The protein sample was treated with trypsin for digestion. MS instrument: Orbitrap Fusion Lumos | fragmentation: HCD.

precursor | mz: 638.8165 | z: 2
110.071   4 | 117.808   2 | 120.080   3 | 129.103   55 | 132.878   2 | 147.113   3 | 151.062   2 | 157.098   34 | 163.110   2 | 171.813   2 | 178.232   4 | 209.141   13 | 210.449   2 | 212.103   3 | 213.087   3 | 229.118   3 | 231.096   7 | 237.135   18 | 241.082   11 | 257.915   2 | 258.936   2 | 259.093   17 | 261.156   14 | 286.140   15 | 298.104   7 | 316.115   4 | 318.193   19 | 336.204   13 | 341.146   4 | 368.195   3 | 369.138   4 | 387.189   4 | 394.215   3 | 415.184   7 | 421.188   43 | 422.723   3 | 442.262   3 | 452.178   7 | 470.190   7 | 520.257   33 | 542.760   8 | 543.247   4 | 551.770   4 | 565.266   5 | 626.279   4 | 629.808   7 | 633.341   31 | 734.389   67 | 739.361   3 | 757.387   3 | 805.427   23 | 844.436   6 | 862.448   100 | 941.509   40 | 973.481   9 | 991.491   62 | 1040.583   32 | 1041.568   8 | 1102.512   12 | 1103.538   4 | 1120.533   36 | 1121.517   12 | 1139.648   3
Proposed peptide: GVEEGATLVC[Carbamidomethyl]GGK
Confidence in the match: 99%
Molecular formula: C52H89N15O20S | Theoretical neutral mass: 1275.6129 Da | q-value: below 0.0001 | Observed mass: 1275.618 Da | Residues whose order the peaks leave open: G1-V2
What each peak is:
  862.448 y9
  734.389 y7
  991.491 y10
  129.103 a2
  421.188 y4
  1120.533 y11
  157.098 b2
  520.257 y5
  633.341 y6
  805.427 y8
  259.093 int(EE)
  286.140 b3
  261.156 y3
  241.082 int(EE-H2O)
  973.481 y10-H2O
  298.104 int(EEG-H2O)
  415.184 b4
  629.808 prec-H2O^2
  231.096 int(EE-CO)
  844.436 y9-H2O
  543.247 b6
  316.115 int(EEG)
  551.770 y11-H2O^2
  626.279 b7-H2O
  387.189 a4
  422.723 y9-H2O^2
  229.118 int(VE)
  739.361 b8-H2O
  394.215 y8-H2O^2
  147.113 y1